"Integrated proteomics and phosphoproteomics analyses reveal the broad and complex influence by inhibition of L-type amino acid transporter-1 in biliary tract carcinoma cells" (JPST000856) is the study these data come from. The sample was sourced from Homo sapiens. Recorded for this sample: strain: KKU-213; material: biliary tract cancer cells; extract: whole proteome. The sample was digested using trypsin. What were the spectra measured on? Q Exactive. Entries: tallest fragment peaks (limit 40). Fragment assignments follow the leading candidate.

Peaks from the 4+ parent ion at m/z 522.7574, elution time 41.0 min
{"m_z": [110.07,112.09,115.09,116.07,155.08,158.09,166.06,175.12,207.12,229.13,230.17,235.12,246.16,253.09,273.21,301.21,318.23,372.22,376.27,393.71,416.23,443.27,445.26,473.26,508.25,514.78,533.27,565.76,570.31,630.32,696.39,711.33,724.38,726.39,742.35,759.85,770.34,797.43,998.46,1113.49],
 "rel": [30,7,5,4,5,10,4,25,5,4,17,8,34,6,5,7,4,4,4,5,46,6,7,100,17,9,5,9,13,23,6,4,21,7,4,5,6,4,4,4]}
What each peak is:
mz,ion
175.12,y1
246.16,y2
533.27,y5
630.32,y6
393.71,y7++
508.25,y10++
565.76,y11++
711.33,y14++
759.85,y15++
301.21,b1
416.23,b2
473.26,b3
570.31,b4
724.38,b6
158.09,y1-NH3
229.13,y2-NH3
998.46,y10-NH3
1113.49,y11-NH3
273.21,a1
445.26,a3
696.39,a6
155.08,GP internal
207.12,PH-CO internal
235.12,PH internal
253.09,HD internal
110.07,immonium H
112.09,immonium R-NH3
230.17,intact tag
Hits: {"(tmt)-ADGPPGPHDGGDRPSAEAR": 0.99}
Monoisotopic mass: 2086.9983 Da | Intensity explained: 88% | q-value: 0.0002 | From protein: TBC1 domain family member 10B (TBC1D10B, Q4KMP7) | Position in protein: 785-803 | Protein's organism: Homo sapiens | Residues the ladder does not order: P7-H8, G10-D12, S15-E17